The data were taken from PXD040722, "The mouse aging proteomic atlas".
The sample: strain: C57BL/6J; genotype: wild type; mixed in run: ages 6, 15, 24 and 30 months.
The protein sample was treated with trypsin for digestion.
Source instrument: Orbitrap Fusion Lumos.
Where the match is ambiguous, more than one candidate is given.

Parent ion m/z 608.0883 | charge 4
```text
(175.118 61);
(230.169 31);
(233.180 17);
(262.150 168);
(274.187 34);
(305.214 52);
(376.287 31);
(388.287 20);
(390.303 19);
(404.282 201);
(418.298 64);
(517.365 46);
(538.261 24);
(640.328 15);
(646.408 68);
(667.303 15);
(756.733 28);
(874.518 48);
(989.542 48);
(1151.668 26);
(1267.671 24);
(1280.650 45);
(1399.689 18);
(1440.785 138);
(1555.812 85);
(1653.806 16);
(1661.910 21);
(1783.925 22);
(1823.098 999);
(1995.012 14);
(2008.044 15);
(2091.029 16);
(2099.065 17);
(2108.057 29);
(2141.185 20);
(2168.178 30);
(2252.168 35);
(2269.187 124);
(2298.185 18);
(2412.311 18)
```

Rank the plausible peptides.
[TMTpro]-LVEIDN[Deamidated]GK[TMTpro]QREFESR (0.99)

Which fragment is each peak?
y1 175.118
y2 262.150
tag ion 305.214
a1 390.303
b1 418.298
b2 517.365
y4 538.261
b3 646.408
y5 667.303
b5 874.518
b6 989.542
y9 1440.785
y10 1555.812
y11-NH3 1653.806
y12 1783.925
y14-NH3 1995.012
b13 2168.178